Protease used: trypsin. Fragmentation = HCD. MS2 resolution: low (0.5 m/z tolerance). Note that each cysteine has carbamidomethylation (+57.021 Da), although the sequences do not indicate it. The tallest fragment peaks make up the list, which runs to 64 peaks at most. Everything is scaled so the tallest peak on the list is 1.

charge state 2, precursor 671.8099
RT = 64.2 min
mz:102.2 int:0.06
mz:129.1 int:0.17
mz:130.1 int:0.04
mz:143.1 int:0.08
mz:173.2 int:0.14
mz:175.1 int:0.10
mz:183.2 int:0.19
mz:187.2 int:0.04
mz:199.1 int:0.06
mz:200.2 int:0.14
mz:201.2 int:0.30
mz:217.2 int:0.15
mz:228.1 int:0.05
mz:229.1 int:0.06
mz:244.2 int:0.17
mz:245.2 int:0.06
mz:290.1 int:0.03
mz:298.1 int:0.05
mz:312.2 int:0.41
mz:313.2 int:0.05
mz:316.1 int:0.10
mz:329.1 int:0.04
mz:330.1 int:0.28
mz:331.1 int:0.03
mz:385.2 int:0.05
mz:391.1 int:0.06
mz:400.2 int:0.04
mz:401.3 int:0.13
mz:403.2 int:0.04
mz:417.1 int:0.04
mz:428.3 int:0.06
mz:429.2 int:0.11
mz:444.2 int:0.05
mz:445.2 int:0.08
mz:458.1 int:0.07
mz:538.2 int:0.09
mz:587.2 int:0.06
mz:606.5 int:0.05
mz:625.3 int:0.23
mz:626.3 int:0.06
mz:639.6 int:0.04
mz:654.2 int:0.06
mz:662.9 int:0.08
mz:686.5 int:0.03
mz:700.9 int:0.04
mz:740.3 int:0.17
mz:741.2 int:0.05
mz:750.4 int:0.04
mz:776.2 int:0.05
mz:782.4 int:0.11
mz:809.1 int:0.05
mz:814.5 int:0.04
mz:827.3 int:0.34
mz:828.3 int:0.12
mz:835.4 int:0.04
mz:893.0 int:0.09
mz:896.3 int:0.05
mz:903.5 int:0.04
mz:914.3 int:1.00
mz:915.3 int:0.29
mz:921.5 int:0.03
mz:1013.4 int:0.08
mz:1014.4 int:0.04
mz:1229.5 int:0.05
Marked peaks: 173.2: a2 | 175.1: y1 | 183.2: b2-H2O | 201.2: b2 | 290.1: y2 | 312.2: b3-H2O | 330.1: b3 | 391.1: y3 | 401.3: a4 | 429.2: b4 | 538.2: y4 | 625.3: y5 | 626.3: y5 isotope | 662.9: precursor-H2O++ | 740.3: y6 | 741.2: y6 isotope | 827.3: y7 | 828.3: y7 isotope | 896.3: y8-H2O | 914.3: y8 | 915.3: y8 isotope | 1013.4: y9 | 1014.4: y9 isotope | 1229.5: y11
Candidate sequences:
- ISEVSSDSFTDR - 99%
PTMs: none
Precursor error: +0.3 ppm
Explained intensity: 63%
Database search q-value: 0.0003
Order taken from the database: none